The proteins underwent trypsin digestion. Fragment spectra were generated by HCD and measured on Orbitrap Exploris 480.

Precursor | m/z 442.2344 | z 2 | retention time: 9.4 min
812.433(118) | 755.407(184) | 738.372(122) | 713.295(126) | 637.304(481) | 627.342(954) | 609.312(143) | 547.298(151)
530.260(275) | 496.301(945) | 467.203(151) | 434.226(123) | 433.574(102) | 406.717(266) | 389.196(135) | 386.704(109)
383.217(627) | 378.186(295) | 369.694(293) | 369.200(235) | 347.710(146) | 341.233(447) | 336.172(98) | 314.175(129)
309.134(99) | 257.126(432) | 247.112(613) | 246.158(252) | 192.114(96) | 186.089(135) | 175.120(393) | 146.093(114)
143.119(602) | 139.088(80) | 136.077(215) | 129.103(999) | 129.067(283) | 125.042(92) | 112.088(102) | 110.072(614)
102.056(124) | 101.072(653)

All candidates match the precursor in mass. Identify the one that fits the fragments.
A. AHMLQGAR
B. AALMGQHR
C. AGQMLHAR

The answer is AGQMLHAR, option C. Ion matches (b and y): 4 for A, 3 for B and 11 for C.

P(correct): 99%
Identified fragments: 175.120 -> y1 +R | 246.158 -> y2 +A | 383.217 -> y3 +H | 496.301 -> y4 +L | 627.342 -> y5 +M | 314.175 -> y5++ | 755.407 -> y6 +Q | 812.433 -> y7 +G | 406.717 -> y7++ | 129.067 -> b2 +AG | 257.126 -> b3 +Q | 738.372 -> y6-NH3 | 369.694 -> y6-NH3++ | 101.072 -> a2 | 186.089 -> internal GQ | 110.072 -> imm. H | 112.088 -> imm. R-NH3